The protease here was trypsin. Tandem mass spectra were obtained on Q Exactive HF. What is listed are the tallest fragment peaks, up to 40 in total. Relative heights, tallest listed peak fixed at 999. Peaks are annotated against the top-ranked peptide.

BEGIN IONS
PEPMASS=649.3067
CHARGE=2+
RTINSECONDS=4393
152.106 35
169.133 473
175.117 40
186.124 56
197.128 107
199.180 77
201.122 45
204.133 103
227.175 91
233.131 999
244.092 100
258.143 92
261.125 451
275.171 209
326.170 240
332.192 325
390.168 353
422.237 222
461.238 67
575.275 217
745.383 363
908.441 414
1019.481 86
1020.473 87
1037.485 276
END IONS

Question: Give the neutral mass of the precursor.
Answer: The calculation (m/z − 1.00728) × 2 returns 1296.599 Da.

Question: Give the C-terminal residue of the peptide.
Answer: K (lysine).

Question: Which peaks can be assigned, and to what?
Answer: {"233.131": "a2", "261.125": "b2", "908.441": "y8", "745.383": "y7", "390.168": "b3", "332.192": "y3", "1037.485": "y9", "326.170": "b3-CH4SO", "575.275": "y5", "275.171": "y2", "197.128": "b2-CH4SO", "244.092": "int. NE", "258.143": "y2-NH3", "1020.473": "y9-NH3", "1019.481": "y9-H2O", "461.238": "y4"}

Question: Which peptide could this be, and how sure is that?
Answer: M(ox)IEYGLNEGQK
How sure: confident

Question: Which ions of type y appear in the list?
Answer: y2, y3, y4, y5, y7, y8 and y9.